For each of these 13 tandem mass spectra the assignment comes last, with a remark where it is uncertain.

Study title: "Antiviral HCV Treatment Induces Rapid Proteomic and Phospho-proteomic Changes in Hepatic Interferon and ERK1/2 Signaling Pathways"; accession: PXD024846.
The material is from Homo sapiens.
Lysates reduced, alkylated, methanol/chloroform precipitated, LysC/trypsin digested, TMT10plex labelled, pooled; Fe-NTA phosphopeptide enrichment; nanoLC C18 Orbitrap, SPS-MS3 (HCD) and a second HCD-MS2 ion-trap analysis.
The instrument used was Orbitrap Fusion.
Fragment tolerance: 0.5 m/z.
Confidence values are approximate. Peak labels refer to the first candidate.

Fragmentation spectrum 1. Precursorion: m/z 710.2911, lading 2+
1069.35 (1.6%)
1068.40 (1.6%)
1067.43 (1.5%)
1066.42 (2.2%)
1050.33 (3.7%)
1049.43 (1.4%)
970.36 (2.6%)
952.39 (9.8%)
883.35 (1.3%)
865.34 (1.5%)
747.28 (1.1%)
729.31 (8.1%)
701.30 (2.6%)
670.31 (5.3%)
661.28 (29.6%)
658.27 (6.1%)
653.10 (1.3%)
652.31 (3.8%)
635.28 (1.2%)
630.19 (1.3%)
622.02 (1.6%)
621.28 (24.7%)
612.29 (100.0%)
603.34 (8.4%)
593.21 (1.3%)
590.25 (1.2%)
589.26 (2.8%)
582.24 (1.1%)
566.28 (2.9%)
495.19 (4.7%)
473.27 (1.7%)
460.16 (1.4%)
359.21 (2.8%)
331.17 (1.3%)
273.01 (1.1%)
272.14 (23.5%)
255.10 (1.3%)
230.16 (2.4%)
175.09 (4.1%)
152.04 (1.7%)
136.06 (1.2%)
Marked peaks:
175.09  y(1) +R
272.14  y(2) +P
359.21  b(1) +[TMT6plex]-E
589.26  b(3) +TE
495.19  y(5)-H3PO4
566.28  y(6)-H3PO4
658.27  b(4)-H3PO4
729.31  b(5)-H3PO4
883.35  b(7)-H3PO4
1050.33  b(8)-H3PO4
661.28  p-H3PO4++
701.30  p-H2O++
590.25  b(3) isotope
Possible sequences: {"[TMT6plex]-ETES[Phospho]APGS[Phospho]PR": "98%"}

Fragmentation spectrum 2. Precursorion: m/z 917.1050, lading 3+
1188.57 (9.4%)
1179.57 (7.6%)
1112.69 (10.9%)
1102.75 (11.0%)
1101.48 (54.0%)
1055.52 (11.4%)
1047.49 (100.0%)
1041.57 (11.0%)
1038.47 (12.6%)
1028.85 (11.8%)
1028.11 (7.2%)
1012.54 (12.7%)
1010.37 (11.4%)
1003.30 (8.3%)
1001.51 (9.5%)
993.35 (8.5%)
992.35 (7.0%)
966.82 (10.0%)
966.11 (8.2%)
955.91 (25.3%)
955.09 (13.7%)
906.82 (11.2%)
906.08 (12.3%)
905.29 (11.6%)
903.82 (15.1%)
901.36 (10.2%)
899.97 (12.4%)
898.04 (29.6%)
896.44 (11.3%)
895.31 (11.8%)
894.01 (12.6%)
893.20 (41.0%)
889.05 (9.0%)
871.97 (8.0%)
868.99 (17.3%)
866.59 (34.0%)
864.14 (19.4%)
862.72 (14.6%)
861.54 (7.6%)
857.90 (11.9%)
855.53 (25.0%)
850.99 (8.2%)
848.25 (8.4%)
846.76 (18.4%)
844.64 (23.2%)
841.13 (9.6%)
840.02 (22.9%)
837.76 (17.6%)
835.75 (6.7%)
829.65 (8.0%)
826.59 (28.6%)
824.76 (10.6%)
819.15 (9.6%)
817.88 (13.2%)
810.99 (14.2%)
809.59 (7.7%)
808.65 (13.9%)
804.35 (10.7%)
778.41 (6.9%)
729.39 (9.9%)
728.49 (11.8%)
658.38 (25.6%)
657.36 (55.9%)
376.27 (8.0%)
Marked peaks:
376.27  y(1) +K[TMT6plex]
1101.48  b(6)
826.59  y(14)-H3PO4++
866.59  y(14)-H2O++
1028.11  y(16)-H2O++
855.53  y(6)-H3PO4 or b(12)++
1055.52  b(16)++ or b(17)-H3PO4++
Possible sequences: {"[TMT6plex]-LS[Phospho]S[Phospho]WHTDVPPISSTLVPS[Phospho]K[TMT6plex]": "10%", "[TMT6plex]-LSS[Phospho]WHTDVPPISS[Phospho]TLVPS[Phospho]K[TMT6plex]": "5%", "[TMT6plex]-LSSWHTDVPPIS[Phospho]S[Phospho]TLVPS[Phospho]K[TMT6plex]": "5%", "[TMT6plex]-LSS[Phospho]WHT[Phospho]DVPPISSTLVPS[Phospho]K[TMT6plex]": "5%"}
The peaks do not settle the modification site.

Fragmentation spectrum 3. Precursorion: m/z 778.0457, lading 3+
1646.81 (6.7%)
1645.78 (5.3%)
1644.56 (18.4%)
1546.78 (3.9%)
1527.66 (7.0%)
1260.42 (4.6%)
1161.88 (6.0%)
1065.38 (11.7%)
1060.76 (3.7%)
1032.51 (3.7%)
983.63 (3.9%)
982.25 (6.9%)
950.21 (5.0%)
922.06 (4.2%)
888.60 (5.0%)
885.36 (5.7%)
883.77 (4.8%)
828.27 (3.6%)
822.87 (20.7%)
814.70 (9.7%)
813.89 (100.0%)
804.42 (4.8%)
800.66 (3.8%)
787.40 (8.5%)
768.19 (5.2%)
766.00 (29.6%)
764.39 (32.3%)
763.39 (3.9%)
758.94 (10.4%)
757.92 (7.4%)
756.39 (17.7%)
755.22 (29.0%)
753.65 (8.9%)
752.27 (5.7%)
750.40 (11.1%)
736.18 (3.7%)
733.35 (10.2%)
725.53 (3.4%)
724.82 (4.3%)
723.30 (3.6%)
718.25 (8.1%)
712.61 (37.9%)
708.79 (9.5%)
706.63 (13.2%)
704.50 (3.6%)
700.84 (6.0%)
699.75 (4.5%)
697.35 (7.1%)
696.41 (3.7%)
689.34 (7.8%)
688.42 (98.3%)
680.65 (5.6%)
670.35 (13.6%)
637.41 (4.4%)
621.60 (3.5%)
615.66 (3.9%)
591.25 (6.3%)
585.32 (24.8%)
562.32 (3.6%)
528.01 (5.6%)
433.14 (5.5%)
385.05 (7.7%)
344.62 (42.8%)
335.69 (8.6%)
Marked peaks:
433.14  y(2) +GK[TMT6plex]
591.25  y(4) +GT
688.42  y(5) +P
344.62  y(5)++
787.40  y(6) +V
888.60  y(7) +T
585.32  y(10)++ +PPS
733.35  y(12)++ +DT[Phospho]
982.25  b(7)
1260.42  b(9) +T[Phospho]P
1644.56  b(13)
763.39  y(14)-H3PO4++
1065.38  b(8)-H3PO4
1527.66  b(12)-H2O
764.39  b(12)-H2O++
1546.78  b(13)-H3PO4
813.89  b(13)-H2O++
670.35  y(5)-H2O or b(10)-H2O++
822.87  b(13)++ or b(14)-H3PO4++
689.34  y(5) isotope
Possible sequences: {"[TMT6plex]-NLAT[Phospho]SADT[Phospho]PPSTVPGTGK[TMT6plex]": "50%", "[TMT6plex]-NLATS[Phospho]ADT[Phospho]PPSTVPGTGK[TMT6plex]": "45%"}
The peaks do not settle the modification site.

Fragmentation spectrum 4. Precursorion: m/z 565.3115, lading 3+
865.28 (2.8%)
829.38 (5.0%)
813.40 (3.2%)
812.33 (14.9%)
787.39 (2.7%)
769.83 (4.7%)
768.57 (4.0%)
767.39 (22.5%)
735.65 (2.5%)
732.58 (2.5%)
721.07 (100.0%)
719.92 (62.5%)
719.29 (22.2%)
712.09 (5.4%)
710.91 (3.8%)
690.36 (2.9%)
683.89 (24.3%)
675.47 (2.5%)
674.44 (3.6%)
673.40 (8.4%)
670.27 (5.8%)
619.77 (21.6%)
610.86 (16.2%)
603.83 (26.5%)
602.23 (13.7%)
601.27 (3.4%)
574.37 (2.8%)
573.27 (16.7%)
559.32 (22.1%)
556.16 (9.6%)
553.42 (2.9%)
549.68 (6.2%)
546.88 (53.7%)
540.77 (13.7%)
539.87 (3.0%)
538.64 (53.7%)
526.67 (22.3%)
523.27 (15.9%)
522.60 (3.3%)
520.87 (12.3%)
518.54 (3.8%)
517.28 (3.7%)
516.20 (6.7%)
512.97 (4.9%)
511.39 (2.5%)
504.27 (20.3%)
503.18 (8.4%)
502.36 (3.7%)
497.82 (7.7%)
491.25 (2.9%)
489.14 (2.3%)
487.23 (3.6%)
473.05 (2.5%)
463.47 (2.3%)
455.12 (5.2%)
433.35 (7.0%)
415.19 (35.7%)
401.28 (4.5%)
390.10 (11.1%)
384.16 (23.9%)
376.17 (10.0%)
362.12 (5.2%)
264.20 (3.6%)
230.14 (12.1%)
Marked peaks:
376.17  y(1) +K[TMT6plex]
504.27  y(2) +Q
865.28  y(5) +PPS[Phospho]
433.35  y(5)++
511.39  y(6)++ +R
390.10  b(1) +[TMT6plex]-C[Carbamidomethyl]
503.18  b(2) +L
602.23  b(3) +V
673.40  b(4) +A
829.38  b(5) +R
415.19  b(5)++
573.27  y(3)-H3PO4
670.27  y(4)-H3PO4
767.39  y(5)-H3PO4
384.16  y(5)-H3PO4++
497.82  y(7)-H3PO4++
603.83  y(9)-H3PO4++
610.86  b(9)-H3PO4++
362.12  a(1)
546.88  y(7)++ or b(8)-H3PO4++
559.32  p-H2O+++
674.44  b(4) isotope
768.57  y(5)-H3PO4 isotope
Possible sequences: {"[TMT6plex]-C[Carbamidomethyl]LVARPPS[Phospho]QK[TMT6plex]": "99%"}

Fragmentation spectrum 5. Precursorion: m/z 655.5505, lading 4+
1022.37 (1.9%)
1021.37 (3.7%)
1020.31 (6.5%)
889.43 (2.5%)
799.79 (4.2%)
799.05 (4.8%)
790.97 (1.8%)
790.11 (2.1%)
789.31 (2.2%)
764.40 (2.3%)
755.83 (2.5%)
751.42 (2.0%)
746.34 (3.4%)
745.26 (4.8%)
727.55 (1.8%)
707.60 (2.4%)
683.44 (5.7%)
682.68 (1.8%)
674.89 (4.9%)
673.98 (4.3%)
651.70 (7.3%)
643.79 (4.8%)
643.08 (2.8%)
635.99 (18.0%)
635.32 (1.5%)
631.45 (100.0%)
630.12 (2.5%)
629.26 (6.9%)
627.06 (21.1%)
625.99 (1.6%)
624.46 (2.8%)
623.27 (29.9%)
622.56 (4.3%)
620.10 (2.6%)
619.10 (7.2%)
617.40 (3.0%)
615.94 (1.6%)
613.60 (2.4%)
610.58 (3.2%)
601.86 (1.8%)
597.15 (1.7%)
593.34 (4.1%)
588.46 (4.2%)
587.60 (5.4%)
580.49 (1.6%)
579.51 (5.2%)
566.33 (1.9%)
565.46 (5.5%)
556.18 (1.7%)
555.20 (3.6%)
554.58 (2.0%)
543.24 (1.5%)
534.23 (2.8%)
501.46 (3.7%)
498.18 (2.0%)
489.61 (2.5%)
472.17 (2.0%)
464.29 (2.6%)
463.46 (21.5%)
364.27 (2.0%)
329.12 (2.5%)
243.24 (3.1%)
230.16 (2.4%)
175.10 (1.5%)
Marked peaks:
329.12  y(3) +PGR
463.46  y(8)++
745.26  b(5)
1020.31  b(7) +C[Carbamidomethyl]D
751.42  y(13)-H3PO4++
799.05  b(12)-H3PO4++
631.45  p-H3PO4++++
1021.37  b(7) isotope
Possible sequences: {"[TMT6plex]-LEASDC[Carbamidomethyl]DHQQNS[Phospho]PTLERPGR": "98%"}

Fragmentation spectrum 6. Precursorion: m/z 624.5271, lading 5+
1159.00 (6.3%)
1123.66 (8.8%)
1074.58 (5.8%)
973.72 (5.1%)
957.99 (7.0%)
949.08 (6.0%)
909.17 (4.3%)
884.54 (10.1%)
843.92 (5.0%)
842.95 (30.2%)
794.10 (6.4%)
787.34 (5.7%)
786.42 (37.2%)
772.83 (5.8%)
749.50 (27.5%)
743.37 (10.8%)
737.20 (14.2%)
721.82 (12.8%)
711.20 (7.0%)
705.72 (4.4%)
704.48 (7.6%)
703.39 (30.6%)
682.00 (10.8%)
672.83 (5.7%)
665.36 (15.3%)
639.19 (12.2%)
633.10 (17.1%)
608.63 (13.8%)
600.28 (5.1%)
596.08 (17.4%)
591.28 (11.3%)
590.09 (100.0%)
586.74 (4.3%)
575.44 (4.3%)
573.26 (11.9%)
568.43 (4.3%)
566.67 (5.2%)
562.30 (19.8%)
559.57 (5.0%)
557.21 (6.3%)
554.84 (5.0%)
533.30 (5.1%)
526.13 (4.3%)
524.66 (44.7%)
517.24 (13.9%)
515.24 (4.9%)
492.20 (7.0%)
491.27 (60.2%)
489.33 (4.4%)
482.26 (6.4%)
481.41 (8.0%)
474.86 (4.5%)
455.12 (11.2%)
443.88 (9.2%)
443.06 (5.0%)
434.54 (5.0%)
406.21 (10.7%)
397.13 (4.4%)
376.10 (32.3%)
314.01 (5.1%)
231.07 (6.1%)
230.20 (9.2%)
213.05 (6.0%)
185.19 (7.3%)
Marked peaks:
376.10  y(1) +K[TMT6plex]
491.27  y(2) +D
590.09  y(3) +V
703.39  y(4) +L
443.06  b(2) +[TMT6plex]-RG
455.12  b(6)++
608.63  b(9)++ +VHA
665.36  b(10)++ +L
721.82  b(11)++ +L
786.42  b(12)++ +E
842.95  b(13)++ +I
562.30  b(13)+++
596.08  b(14)+++ +T
957.99  b(15)++ +E
639.19  b(15)+++
682.00  b(16)+++ +E
1123.66  b(18)++ +SD
749.50  b(18)+++
1159.00  b(19)++ +A
406.21  b(6)-H3PO4++
672.83  b(11)-H3PO4++
884.54  b(14)-H2O++
973.72  b(16)-H3PO4++
1074.58  b(18)-H3PO4++
524.66  b(12)+++ or b(8)-H3PO4++
573.26  b(8)++ or y(3)-NH3
492.20  y(2) isotope
591.28  y(3) isotope
704.48  y(4) isotope
Possible sequences: {"[TMT6plex]-RGSS[Phospho]PDVHALLEITEESDAVLVDK[TMT6plex]": "80%", "[TMT6plex]-RGS[Phospho]SPDVHALLEITEESDAVLVDK[TMT6plex]": "15%"}
The peaks do not settle the modification site.

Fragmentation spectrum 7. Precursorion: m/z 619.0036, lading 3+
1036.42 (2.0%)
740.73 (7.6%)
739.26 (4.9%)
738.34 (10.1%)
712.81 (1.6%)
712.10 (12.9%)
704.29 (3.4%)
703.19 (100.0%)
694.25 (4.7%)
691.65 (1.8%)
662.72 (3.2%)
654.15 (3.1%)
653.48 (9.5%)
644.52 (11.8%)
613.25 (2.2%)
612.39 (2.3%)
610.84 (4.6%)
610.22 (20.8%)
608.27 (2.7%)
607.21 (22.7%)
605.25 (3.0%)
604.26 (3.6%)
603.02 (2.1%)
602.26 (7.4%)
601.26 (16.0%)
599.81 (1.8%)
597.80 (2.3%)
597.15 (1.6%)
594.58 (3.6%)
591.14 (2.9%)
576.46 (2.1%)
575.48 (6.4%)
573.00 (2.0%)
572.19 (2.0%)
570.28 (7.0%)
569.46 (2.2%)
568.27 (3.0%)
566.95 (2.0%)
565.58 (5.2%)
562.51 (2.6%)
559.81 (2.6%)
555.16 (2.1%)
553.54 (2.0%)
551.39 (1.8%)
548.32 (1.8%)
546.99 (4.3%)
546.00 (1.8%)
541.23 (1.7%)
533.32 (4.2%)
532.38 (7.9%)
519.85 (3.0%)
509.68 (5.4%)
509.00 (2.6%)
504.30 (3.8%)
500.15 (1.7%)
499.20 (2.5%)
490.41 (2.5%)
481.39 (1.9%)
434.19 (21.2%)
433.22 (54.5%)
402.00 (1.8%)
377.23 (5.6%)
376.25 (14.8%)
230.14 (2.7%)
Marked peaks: no ion series assigned
Possible sequences: no peptide assigned

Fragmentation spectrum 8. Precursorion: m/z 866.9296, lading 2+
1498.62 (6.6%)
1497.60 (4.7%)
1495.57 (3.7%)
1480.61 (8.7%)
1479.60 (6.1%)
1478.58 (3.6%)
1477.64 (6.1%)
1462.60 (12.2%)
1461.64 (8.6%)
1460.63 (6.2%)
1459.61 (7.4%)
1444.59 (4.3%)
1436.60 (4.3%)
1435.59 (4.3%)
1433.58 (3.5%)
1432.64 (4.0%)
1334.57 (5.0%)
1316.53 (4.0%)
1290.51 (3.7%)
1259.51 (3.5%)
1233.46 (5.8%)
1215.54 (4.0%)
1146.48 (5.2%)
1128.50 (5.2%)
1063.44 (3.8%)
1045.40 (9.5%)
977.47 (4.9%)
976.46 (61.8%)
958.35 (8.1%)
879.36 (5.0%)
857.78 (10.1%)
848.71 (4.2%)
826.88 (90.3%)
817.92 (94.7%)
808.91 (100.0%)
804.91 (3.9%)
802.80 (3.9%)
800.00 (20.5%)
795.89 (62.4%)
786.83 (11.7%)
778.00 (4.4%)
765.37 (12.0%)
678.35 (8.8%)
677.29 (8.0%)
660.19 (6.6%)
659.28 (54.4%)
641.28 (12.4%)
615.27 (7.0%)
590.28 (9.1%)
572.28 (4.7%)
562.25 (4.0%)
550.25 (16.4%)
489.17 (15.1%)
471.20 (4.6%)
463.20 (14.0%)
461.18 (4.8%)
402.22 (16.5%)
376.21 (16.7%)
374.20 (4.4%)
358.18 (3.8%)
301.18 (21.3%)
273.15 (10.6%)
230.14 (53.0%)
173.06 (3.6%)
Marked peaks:
376.21  y(1) +K[TMT6plex]
463.20  y(2) +S
550.25  y(3) +S
678.35  y(4) +Q
765.37  y(5) +S
879.36  y(6) +N
976.46  y(7) +P
1432.64  y(11)
301.18  b(1) +[TMT6plex]-A
402.22  b(2) +T
489.17  b(3) +S
590.28  b(4) +T
358.18  y(1)-H2O
1045.40  y(8)-H3PO4
1146.48  y(9)-H3PO4
1233.46  y(10)-H3PO4
1334.57  y(11)-H3PO4
471.20  b(3)-H2O
572.28  b(4)-H2O
659.28  b(5)-H3PO4
1259.51  b(11)-H3PO4
273.15  a(1)
374.20  a(2)
461.18  a(3)
562.25  a(4)
817.92  p-H3PO4++
857.78  p-H2O++
660.19  b(5)-H3PO4 isotope
977.47  y(7) isotope
1433.58  y(11) isotope
Possible sequences: {"[TMT6plex]-ATSTS[Phospho]PNSQSSK[TMT6plex]": "90%", "[TMT6plex]-ATST[Phospho]SPNSQSSK[TMT6plex]": "5%"}
The peaks do not settle the modification site.

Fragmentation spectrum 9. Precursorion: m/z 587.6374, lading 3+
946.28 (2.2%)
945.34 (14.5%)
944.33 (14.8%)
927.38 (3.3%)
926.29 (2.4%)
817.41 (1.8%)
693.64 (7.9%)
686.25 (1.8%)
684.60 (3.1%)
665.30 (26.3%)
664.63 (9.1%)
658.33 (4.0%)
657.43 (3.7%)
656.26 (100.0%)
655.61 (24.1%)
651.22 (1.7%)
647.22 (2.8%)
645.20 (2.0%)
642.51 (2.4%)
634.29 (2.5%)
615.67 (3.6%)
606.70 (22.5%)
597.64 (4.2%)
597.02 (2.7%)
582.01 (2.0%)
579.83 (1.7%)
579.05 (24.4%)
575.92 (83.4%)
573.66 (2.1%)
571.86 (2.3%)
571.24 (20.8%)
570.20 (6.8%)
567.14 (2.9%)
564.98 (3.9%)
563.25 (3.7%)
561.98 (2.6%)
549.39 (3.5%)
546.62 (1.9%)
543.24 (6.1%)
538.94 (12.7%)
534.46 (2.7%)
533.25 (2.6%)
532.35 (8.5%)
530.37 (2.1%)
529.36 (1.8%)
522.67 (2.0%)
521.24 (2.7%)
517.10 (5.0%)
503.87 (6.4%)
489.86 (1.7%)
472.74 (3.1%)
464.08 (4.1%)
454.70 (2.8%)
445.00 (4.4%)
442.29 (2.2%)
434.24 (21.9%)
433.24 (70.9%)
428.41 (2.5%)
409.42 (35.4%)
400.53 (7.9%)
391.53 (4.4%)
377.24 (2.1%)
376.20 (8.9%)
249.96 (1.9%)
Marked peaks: no ion series assigned
Possible sequences: unknown

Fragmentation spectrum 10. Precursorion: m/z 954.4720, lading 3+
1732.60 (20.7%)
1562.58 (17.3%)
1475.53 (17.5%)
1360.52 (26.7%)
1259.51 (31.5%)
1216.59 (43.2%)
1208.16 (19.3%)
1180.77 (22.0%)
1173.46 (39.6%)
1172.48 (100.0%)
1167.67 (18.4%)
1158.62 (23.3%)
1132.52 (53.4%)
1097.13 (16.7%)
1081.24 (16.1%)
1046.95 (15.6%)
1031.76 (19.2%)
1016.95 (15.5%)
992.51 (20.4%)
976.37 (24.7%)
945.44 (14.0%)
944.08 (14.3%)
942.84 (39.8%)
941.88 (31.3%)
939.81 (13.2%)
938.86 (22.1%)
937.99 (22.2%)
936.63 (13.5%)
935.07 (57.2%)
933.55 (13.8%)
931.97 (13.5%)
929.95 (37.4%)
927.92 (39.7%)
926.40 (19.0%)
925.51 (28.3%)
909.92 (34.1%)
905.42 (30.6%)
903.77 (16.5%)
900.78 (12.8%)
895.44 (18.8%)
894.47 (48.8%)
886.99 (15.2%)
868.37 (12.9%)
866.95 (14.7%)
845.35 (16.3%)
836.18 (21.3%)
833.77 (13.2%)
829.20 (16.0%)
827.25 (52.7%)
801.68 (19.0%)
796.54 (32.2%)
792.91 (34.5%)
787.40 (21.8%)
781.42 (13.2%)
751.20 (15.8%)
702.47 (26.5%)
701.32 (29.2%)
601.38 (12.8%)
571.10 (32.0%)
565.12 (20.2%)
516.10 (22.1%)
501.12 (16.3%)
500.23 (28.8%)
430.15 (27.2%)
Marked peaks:
430.15  y(4)
501.12  y(5) +A
701.32  y(7) +AE
976.37  y(9) +FQ
1172.48  y(11) +PV
1259.51  y(12) +S
1360.52  y(13) +T
1475.53  y(14) +D
1562.58  y(15) +S
1732.60  y(17) +GL
866.95  y(17)++
1097.13  y(21)++
1132.52  y(22)++ +A
565.12  b(8)++
751.20  b(12)++
801.68  b(13)++ +T
1016.95  b(17)++
1081.24  b(18)++ +Q
500.23  b(3)-H3PO4
781.42  b(6)-H3PO4
516.10  b(8)-H3PO4++
601.38  b(10)-H3PO4++
792.91  b(13)-H2O++
796.54  b(14)-H3PO4++
1167.67  b(21)-H3PO4++
845.35  b(14)++ or b(15)-H3PO4++
1173.46  y(11) isotope
Possible sequences: {"[TMT6plex]-SNS[Phospho]APLIHGLSDTSPVFQAEAPSAR": "50%", "[TMT6plex]-S[Phospho]NSAPLIHGLSDTSPVFQAEAPSAR": "45%"}
The peaks do not settle the modification site.

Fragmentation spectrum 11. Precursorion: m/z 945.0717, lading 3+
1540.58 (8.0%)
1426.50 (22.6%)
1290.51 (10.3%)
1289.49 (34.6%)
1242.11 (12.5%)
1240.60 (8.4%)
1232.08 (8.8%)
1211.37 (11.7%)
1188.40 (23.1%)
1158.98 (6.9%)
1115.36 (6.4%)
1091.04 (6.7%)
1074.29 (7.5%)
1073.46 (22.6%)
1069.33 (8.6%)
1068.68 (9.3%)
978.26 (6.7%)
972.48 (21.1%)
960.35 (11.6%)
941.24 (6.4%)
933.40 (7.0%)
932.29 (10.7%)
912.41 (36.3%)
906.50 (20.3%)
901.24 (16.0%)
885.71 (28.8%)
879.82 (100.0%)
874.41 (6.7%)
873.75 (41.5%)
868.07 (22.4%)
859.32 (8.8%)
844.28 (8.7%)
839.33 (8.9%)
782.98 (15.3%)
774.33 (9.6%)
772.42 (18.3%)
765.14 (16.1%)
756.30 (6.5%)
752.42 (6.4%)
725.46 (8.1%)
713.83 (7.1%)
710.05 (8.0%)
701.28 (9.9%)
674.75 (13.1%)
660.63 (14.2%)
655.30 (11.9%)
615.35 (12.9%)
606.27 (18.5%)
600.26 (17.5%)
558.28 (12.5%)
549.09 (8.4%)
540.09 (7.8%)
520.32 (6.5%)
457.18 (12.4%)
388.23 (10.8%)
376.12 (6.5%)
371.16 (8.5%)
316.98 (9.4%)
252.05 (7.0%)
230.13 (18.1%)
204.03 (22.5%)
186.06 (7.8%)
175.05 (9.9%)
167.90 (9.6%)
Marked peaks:
175.05  y(1) +R
316.98  y(3) +AA
388.23  y(4) +A
600.26  y(6) +VI
772.42  y(8) +GD
901.24  y(9) +E
972.48  y(10) +A
1073.46  y(11) +T
1188.40  y(12) +D
1289.49  y(13) +T
1426.50  y(14) +H
713.83  y(14)++
1540.58  y(15) +N
839.33  y(16)++ +H
941.24  y(18)++ +GF
371.16  y(4)-NH3
932.29  y(18)-H2O++
1091.04  y(21)-H3PO4++
457.18  b(3)-H3PO4
558.28  b(4)-H3PO4
774.33  b(12)-H3PO4++
1068.68  b(18)-H3PO4++
655.30  b(10)-H3PO4++ or b(16)-H3PO4+++
912.41  p-H3PO4+++
1074.29  y(11) isotope
1290.51  y(13) isotope
Possible sequences: {"[TMT6plex]-S[Phospho]ASTES[Phospho]GFHNHTDTAEGDVIAAAR": "45%", "[TMT6plex]-SAS[Phospho]TES[Phospho]GFHNHTDTAEGDVIAAAR": "40%"}
The peaks do not settle the modification site.

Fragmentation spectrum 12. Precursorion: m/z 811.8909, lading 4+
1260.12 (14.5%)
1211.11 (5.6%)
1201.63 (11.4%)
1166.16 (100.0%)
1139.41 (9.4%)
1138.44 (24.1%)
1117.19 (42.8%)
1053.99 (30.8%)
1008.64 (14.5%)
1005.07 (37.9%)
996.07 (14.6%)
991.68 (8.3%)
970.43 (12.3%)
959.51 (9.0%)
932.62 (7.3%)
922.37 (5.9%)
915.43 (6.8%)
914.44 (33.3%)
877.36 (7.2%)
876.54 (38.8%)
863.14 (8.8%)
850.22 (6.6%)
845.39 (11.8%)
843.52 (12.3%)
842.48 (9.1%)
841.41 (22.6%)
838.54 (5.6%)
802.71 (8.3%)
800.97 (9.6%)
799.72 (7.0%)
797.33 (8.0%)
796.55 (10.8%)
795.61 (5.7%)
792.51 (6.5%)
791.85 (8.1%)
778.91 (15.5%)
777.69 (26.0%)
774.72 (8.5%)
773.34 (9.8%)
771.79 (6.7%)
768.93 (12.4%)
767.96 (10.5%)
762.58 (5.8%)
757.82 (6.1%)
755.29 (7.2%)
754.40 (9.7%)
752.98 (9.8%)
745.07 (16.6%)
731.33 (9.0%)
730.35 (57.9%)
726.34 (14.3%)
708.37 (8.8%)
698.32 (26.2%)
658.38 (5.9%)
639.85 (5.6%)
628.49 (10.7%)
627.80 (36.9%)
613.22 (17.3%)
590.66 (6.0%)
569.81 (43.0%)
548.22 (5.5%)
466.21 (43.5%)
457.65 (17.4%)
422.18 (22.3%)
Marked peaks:
466.21  y(4)
613.22  y(5) +F
726.34  y(6) +L
841.41  y(7) +D
970.43  y(8) +E
569.81  y(10)++ +PA
698.32  y(12)++ +PC[Carbamidomethyl]
996.07  y(17)++
1166.16  y(20)++ +PSR
777.69  y(20)+++
1201.63  y(21)++ +A
730.35  b(6)
843.52  b(7) +L
914.44  b(8) +A
627.80  b(11)++ +PSR
1053.99  b(18)++
1260.12  b(22)++
708.37  y(6)-H2O
876.54  b(16)-H3PO4++
1005.07  b(18)-H3PO4++
1211.11  b(22)-H3PO4++
1117.19  y(20)-H3PO4++ or y(19)++
1138.44  y(10) or b(20)++
731.33  b(6) isotope
842.48  y(7) isotope
915.43  b(8) isotope
Possible sequences: {"[TMT6plex]-GSALGDLAPSRPPSFS[Phospho]PC[Carbamidomethyl]PAEDLFPGHR": "90%", "[TMT6plex]-GSALGDLAPSRPPS[Phospho]FSPC[Carbamidomethyl]PAEDLFPGHR": "5%"}
The peaks do not settle the modification site.

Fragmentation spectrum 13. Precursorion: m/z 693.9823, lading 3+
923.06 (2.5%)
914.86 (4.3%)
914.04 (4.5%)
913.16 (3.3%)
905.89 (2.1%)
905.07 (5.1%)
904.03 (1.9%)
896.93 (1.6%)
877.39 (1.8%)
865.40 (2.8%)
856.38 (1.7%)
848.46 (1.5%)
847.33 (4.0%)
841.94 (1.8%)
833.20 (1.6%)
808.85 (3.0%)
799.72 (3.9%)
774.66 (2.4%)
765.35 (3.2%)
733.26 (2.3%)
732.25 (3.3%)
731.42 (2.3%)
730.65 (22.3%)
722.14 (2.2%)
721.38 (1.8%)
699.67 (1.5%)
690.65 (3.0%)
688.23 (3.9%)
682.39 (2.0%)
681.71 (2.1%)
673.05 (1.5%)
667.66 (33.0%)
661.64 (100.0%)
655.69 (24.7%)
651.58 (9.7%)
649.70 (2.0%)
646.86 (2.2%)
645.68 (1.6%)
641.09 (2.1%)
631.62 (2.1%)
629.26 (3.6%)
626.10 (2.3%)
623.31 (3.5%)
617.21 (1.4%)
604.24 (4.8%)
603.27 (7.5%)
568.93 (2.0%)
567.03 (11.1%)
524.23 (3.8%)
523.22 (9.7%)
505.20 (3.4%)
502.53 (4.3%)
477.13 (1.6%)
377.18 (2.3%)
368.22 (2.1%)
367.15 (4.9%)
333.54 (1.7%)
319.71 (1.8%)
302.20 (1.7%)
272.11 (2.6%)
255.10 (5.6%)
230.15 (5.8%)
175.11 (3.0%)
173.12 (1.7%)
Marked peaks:
175.11  y(1) +R
272.11  y(2) +P
732.25  y(6)
847.33  y(7) +D
567.03  y(9)++ +ER
367.15  b(1) +[TMT6plex]-H
255.10  y(2)-NH3
523.22  b(3)-H3PO4
774.66  b(12)-H3PO4++
661.64  p-H3PO4+++
524.23  b(3)-H3PO4 isotope
848.46  y(7) isotope
Possible sequences: {"[TMT6plex]-HSS[Phospho]PTEERDEPAYPR": "80%", "[TMT6plex]-HSSPT[Phospho]EERDEPAYPR": "10%", "[TMT6plex]-HS[Phospho]SPTEERDEPAYPR": "10%"}
The peaks do not settle the modification site.